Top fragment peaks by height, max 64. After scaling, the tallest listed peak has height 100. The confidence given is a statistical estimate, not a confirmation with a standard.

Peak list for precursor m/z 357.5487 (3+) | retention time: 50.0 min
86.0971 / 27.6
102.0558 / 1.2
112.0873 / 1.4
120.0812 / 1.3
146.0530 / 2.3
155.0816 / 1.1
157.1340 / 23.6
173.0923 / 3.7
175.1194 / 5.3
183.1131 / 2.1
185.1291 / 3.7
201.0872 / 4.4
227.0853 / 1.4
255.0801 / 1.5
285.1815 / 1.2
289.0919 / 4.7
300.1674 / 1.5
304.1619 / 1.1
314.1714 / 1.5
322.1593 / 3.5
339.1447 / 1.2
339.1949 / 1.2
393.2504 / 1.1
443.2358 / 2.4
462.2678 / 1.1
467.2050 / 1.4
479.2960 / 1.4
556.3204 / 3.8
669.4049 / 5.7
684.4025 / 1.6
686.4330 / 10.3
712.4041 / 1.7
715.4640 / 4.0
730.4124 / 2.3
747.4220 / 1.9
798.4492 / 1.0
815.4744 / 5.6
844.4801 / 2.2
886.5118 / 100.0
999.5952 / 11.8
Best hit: AIAELIRER, 0.99
Modified residues: none
Calculated mass: 1069.6244 Da
Intensity explained: 84%
Backbone bonds with an ion: 6 of 8
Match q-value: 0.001
Source protein: Coiled-coil domain-containing protein 12 (CCDC12, Q8WUD4)
Residues: 134-142
Protein's organism: Homo sapiens
Stretches of unproven order: L5-R7
Peak annotations: 86.0971 [imm(L/I)]; 102.0558 [imm(E)]; 112.0873 [imm(R-NH3)]; 157.1340 [a_2]; 173.0923 [int AE-CO]; 175.1194 [y_1]; 185.1291 [b_2]; 201.0872 [int AE]; 304.1619 [y_2]; 314.1714 [int IAE]; 443.2358 [y_3-NH3]; 556.3204 [y_4-NH3]; 669.4049 [y_5-NH3]; 686.4330 [y_5]; 798.4492 [y_6-NH3]; 815.4744 [y_6]; 886.5118 [y_7]; 999.5952 [y_8]

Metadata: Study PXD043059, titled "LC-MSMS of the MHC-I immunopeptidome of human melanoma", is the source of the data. The sample is from Homo sapiens. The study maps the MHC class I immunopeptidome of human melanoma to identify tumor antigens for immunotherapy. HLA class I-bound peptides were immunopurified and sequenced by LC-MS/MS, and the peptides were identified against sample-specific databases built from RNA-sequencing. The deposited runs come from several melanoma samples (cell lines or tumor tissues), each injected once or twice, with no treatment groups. The sample: extract: MHC class I immunoprecipitated peptides. Digestion protocol: none (no protease). For these measurements the instrument was orbitrap.